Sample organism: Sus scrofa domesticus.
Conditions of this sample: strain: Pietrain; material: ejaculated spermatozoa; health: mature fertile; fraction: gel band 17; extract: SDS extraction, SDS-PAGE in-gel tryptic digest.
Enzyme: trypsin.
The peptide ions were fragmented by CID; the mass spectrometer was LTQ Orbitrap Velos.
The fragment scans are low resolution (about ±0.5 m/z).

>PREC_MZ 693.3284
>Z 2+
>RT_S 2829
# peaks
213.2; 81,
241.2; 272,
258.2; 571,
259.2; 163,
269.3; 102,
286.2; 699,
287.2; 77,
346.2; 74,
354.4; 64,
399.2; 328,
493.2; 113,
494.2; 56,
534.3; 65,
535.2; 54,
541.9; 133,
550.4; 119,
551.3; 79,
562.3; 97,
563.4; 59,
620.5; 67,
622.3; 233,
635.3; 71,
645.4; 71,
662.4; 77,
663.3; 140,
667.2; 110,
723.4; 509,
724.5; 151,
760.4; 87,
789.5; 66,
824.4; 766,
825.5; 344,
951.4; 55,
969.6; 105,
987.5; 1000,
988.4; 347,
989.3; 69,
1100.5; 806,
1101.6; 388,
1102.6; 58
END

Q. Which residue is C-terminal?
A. Arginine, R.

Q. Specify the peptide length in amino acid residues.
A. 11 residues.

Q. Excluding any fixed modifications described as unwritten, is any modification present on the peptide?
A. Modified: yes (oxidation on M8).

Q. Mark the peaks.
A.
y3 +NGR: 346.2
y4 +M(ox): 493.2
y5 +E: 622.3
y6 +T: 723.4
y7 +T: 824.4
y8 +Y: 987.5
y9 +I: 1100.5
b2 +WV: 286.2
b3 +I: 399.2
b4 +Y: 562.3
b5 +T: 663.3
y9-H2O(2+): 541.9
b5-H2O: 645.4
a2: 258.2
a4: 534.3
y6 iso1: 724.5
y7 iso1: 825.5
y8 iso1: 988.4
y9 iso1: 1101.6

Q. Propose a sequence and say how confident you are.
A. WVIYTTEM(ox)NGR
Probability correct: 0.99
Runners-up: none found

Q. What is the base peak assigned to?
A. Ion: y8. m/z: 987.5. Corresponds to the last 8 residues (YTTEMNGR), charge 1+.

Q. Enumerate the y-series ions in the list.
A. y3, y4, y5, y6, y7, y8 and y9.

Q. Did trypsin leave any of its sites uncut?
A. No missed sites.

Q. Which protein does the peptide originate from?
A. NADH dehydrogenase [ubiquinone] 1 alpha subcomplex subunit 12 (NDUFA12, A0A8D1CP28), residues 61 to 71; the same sequence is also encoded elsewhere (other genes: 2).